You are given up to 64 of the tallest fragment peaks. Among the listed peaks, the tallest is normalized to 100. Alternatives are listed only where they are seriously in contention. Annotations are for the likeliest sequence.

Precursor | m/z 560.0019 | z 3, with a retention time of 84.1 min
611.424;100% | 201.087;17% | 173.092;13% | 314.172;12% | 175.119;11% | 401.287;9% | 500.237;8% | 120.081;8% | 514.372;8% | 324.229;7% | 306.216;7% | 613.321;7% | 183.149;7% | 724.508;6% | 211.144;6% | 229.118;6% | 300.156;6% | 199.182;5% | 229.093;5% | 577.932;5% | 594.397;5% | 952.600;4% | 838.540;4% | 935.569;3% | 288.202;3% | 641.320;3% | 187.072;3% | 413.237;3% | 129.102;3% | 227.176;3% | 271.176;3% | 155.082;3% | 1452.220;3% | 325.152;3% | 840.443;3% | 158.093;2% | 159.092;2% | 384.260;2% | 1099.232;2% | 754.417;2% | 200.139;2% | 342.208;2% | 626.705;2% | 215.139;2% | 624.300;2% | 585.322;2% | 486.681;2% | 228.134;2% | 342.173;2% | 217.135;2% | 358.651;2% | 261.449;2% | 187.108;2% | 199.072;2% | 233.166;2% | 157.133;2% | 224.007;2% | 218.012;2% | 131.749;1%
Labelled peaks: y1-NH3 158.093, a2 173.092, y1 175.119, internal LP-CO 183.149, internal DA 187.072, internal II-CO 199.182, internal LN-CO 200.139, b2 201.087, internal LP 211.144, internal II 227.176, internal LN 228.134, internal NN 229.093, internal ID 229.118, y2-NH3 271.176, y2 288.202, internal IDA 300.156, y5^2+ 306.216, b3 314.172, internal LPI 324.229, y3-NH3 384.260, y3 401.287, internal IIDA 413.237, y4 514.372, a6 585.322, y5-NH3 594.397, y5 611.424, b6 613.321, y6 724.508, b8 840.443, y8-NH3 935.569, y8 952.600
Call: AEIIDALNNLPILIR
Posterior probability: 99%
Mods: none
Molecular formula: C76H132N20O22
Calculated monoisotopic mass: 1676.9825 Da
Bond coverage: 11 of 14
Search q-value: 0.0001
Measured neutral mass: 1676.984 Da
Order not fixed by the main ion series: A1-E2, I4-A6

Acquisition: The runs appear to be proteomic (1 µg total) injections of what may be sand samples, possibly extracted with acetic acid. They fall into two groups (e1 and e2) with three runs each. enzyme=trypsin. Fragmentation used: HCD.